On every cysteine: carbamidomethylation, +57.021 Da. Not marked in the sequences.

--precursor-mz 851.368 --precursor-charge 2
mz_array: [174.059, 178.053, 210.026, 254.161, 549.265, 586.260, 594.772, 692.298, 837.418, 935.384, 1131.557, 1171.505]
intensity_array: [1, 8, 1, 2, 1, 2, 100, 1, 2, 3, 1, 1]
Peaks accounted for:
935.384 y9
594.772 y11(2+) +PR
174.059 b1 +[Acetyl]-M
1171.505 y11-NH3
586.260 y11-NH3(2+)
692.298 y13-NH3(2+)
254.161 int(PR)
Interpretation: [Acetyl]-MQPDPRPSGAGACCR, possible

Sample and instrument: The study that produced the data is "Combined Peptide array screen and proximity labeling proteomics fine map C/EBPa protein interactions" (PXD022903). Sampled organism(s): Homo sapiens. Experimental condition: strain: NB4; material: cells; genotype: BirA* ligase only (control); extract: neutravidin pulldown of biotinylated proteins; method: BioID, label-free DDA, Q Exactive HF-X. Digestion enzyme: trypsin. The technique used to fragment the peptides was HCD.